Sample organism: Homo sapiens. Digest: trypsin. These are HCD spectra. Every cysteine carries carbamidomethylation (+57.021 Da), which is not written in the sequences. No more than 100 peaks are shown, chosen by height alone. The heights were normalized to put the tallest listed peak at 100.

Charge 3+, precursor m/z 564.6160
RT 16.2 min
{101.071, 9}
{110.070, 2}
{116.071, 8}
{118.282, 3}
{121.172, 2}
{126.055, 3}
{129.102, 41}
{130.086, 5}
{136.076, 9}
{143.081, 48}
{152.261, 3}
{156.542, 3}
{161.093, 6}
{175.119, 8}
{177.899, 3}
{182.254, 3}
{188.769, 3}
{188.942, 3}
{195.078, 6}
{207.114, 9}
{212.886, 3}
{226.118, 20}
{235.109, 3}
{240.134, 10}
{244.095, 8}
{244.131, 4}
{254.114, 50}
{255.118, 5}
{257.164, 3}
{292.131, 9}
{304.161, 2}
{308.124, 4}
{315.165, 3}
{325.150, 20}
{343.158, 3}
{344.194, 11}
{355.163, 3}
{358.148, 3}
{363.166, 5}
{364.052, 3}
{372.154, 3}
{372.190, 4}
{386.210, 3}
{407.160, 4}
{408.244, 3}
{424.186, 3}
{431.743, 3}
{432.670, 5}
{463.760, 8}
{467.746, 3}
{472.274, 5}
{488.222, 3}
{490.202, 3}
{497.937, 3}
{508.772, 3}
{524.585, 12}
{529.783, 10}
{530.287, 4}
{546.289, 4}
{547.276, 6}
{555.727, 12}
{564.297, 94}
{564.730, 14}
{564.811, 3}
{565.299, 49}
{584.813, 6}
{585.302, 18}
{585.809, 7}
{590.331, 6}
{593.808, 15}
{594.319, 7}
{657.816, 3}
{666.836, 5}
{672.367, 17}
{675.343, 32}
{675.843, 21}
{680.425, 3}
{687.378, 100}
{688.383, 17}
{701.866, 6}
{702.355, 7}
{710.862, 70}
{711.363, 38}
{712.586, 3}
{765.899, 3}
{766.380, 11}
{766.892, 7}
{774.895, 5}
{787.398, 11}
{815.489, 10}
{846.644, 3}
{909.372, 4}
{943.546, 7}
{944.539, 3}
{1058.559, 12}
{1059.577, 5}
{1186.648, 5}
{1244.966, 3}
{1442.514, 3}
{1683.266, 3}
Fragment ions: y1 (175.119), y6 (590.331), y7 (687.378), y7++ (344.194), y8 (815.489), y8++ (408.244), y9 (943.546), y9++ (472.274), y10 (1058.559), y10++ (529.783), y11++ (593.808), y12++ (675.343), y13++ (710.862), y14++ (774.895), b3 (343.158), y9-NH3++ (463.760), y11-H2O++ (584.813), y11-NH3++ (585.302), y12-NH3++ (666.836), y13-H2O++ (701.866), y13-NH3++ (702.355), y14-H2O++ (765.899), y14-NH3++ (766.380), b2-H2O (254.114), b3-H2O (325.150), b4-H2O (488.222), a1 (116.071), a2 (244.131), a3 (315.165), internal-AY-CO (207.114), internal-AY (235.109), internal-QD (244.095), internal-QK (257.164), internal-YQ (292.131), internal-QAY (363.166), internal-QDQ (372.154), internal-DQK (372.190), internal-YQD (407.160), imm(Q) (101.071), imm(Y) (136.076), b2-H2O isotope (255.118), y10++ isotope (530.287), y11-NH3++ isotope (585.809), y12++ isotope (675.843), y7 isotope (688.383), y13++ isotope (711.363)
Peptide: [+42.0106]-TQAYQDQKPGTSGLR [99%]
Elemental formula: C71H114N22O26; Precursor mass error: -0.8 ppm; Explained intensity: 56%; Bond coverage: 10 of 14; Taxon: Homo sapiens; Order taken from the database: G10-L14